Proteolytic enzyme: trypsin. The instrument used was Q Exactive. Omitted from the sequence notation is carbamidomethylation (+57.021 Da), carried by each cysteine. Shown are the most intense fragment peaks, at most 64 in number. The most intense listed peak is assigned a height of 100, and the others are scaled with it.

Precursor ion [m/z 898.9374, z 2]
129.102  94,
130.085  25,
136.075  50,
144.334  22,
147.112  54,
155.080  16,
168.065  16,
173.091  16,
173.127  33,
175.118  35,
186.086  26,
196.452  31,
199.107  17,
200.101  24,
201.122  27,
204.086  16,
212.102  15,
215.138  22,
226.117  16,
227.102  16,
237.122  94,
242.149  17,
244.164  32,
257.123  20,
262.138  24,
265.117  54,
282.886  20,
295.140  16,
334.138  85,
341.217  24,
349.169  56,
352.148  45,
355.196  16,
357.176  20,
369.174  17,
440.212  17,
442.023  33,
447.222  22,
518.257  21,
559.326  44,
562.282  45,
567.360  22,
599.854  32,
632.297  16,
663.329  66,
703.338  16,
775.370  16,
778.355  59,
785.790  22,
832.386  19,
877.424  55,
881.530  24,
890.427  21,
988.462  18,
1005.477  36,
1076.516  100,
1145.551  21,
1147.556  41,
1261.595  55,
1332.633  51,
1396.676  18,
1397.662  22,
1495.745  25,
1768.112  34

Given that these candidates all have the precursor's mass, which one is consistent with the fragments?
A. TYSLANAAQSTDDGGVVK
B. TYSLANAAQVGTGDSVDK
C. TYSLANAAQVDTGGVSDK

C
Matched b and y ions per candidate: 9 for A, 11 for B and 14 for C.

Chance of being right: 99%
Identified fragments:
129.102: y1-H2O
130.085: y1-NH3
136.075: imm Y
147.112: y1
173.127: internal SL-CO
186.086: internal AN
200.101: internal AQ
201.122: internal SL
237.122: a2
257.123: internal ANA
262.138: y2
265.117: b2
334.138: b3-H2O
349.169: y3
352.148: b3
447.222: b4-H2O
518.257: b5-H2O
562.282: y6
632.297: b6-H2O
663.329: y7
703.338: b7-H2O
778.355: y8
877.424: y9
890.427: precursor-NH3++
988.462: y10-NH3
1005.477: y10
1076.516: y11
1147.556: y12
1261.595: y13
1332.633: y14